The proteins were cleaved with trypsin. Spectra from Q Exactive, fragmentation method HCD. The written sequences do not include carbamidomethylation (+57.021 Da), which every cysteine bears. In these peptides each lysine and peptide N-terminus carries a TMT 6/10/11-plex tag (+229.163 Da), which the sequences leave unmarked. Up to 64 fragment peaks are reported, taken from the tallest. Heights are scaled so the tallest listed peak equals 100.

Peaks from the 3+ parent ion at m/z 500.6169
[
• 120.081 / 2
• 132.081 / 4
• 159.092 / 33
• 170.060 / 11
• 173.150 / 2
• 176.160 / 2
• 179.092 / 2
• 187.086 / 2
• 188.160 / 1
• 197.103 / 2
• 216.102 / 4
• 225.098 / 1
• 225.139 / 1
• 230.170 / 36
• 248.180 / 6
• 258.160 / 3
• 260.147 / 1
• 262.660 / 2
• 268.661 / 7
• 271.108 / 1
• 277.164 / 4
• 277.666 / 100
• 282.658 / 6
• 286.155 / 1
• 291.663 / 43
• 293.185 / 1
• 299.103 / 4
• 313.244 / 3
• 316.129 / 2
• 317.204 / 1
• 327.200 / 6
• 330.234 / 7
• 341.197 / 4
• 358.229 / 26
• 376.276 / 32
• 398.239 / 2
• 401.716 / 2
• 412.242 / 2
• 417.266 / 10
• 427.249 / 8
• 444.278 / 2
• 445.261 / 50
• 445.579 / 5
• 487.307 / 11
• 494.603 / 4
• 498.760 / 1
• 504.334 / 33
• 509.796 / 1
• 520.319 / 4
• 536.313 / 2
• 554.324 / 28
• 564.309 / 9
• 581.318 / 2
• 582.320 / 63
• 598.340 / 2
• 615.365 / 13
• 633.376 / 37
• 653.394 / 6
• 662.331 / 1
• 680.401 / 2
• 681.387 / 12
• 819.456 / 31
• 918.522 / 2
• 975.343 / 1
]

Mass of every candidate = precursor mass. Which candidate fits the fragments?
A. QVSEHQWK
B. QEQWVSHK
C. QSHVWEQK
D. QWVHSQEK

C; QSHVWEQK. Tally of matched b and y ions: 2 for A, 2 for B, 12 for C and 3 for D.

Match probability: 0.99
Fragment assignments:
  376.276 y1 +K
  504.334 y2 +Q
  633.376 y3 +E
  819.456 y4 +W
  918.522 y5 +V
  358.229 b1 +Q
  445.261 b2 +S
  582.320 b3 +H
  291.663 b3^2
  681.387 b4 +V
  341.197 b4^2
  498.760 b6^2 +WE
  487.307 y2-NH3
  615.365 y3-H2O
  401.716 y4-NH3^2
  427.249 b2-H2O
  564.309 b3-H2O
  282.658 b3-H2O^2
  330.234 a1
  417.266 a2
  554.324 a3
  653.394 a4
  197.103 internal SH-CO
  225.098 internal SH
  258.160 internal VW-CO
  286.155 internal VW
  316.129 internal WE
  159.092 immonium W
  230.170 intact tag